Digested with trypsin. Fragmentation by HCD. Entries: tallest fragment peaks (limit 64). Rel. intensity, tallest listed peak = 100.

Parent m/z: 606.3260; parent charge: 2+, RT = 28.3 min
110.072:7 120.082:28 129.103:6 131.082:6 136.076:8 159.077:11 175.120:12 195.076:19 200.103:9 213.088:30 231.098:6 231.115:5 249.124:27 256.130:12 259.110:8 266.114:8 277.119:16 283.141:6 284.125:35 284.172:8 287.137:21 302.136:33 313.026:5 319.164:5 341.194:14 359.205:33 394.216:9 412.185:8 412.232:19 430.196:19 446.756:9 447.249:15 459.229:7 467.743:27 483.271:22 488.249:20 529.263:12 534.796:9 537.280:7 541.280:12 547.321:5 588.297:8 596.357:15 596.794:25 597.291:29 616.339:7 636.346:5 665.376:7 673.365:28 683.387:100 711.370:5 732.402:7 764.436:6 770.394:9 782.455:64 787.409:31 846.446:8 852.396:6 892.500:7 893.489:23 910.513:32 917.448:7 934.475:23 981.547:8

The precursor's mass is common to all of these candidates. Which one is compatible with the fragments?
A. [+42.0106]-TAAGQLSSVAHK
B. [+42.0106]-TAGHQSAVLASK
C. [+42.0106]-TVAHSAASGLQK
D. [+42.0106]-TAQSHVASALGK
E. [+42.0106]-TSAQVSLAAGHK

Result: E, [+42.0106]-TSAQVSLAAGHK.

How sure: 99%
Annotation: 110.072 Imm-H, 129.103 y1-H2O+, 131.082 int SA-CO, 159.077 int SA, 200.103 int AQ, 213.088 b2-H2O+, 231.098 b2+, 284.125 b3-H2O+, 284.172 y2+, 287.137 int SAQ, 302.136 b3+, 341.194 y3+, 412.185 b4-H2O+, 412.232 y4+, 430.196 b4+, 446.756 y9-H2O++, 447.249 y9-NH3++, 483.271 y5+, 529.263 b5+, 534.796 y11++, 596.357 y6+, 665.376 y7-H2O+, 683.387 y7+, 711.370 b7-H2O+, 764.436 y8-H2O+, 782.455 y8+, 892.500 y9-H2O+, 893.489 y9-NH3+, 910.513 y9+, 981.547 y10+